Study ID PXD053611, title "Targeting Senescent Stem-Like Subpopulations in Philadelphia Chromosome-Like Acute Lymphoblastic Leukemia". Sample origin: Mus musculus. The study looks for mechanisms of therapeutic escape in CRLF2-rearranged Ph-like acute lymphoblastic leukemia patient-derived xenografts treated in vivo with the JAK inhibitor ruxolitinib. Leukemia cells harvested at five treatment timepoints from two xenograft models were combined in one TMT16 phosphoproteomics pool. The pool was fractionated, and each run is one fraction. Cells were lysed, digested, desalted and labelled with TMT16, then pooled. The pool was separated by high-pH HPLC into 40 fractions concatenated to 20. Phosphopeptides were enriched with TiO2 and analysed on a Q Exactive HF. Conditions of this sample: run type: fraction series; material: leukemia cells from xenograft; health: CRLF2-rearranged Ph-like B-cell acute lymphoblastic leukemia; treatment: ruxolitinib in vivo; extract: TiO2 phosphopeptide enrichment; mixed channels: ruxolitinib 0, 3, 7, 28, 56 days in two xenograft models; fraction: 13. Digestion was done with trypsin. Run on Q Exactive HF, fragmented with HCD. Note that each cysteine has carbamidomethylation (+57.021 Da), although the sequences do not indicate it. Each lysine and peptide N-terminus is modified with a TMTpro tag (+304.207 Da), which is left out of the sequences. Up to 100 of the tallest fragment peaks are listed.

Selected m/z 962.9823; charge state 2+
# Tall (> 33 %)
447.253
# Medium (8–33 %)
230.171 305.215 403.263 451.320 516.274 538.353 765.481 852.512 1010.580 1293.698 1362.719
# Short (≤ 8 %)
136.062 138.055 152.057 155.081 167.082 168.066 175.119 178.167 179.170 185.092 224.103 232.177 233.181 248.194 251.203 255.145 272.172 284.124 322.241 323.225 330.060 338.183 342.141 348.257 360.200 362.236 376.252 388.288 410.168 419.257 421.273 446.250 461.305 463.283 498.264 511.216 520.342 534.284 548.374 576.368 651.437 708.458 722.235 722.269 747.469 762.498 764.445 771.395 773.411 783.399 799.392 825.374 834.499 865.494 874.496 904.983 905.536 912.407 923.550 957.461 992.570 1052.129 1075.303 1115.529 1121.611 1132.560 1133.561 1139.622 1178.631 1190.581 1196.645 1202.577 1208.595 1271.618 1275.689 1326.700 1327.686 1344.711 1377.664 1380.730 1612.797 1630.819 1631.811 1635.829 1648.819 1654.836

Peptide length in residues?
Number of residues: 13.

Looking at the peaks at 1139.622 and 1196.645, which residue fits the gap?
The two peaks differ by 57.023; this matches glycine (G), residue mass 57.021.

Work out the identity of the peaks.
451.320 -> y1 +K | 538.353 -> y2 +S | 651.437 -> y3 +L | 708.458 -> y4 +G | 765.481 -> y5 +G | 852.512 -> y6 +S | 923.550 -> y7 +A | 1010.580 -> y8 +S | 1139.622 -> y9 +E | 1196.645 -> y10 +G | 1293.698 -> y11 +P | 520.342 -> y2-H2O | 747.469 -> y5-H2O | 834.499 -> y6-H2O | 905.536 -> y7-H2O | 992.570 -> y8-H2O | 1121.611 -> y9-H2O | 1178.631 -> y10-H2O | 1275.689 -> y11-H2O | 1362.719 -> y12-H3PO4 | 284.124 -> internal-PGE | 305.215 -> cleaved tag

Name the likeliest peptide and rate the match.
CS[Phospho]PGESASGGLSK
Estimated confidence: 90%
Next best: -

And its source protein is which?
BCL11 transcription factor A (Bcl11a, Q9QYE3), residues 607 to 619.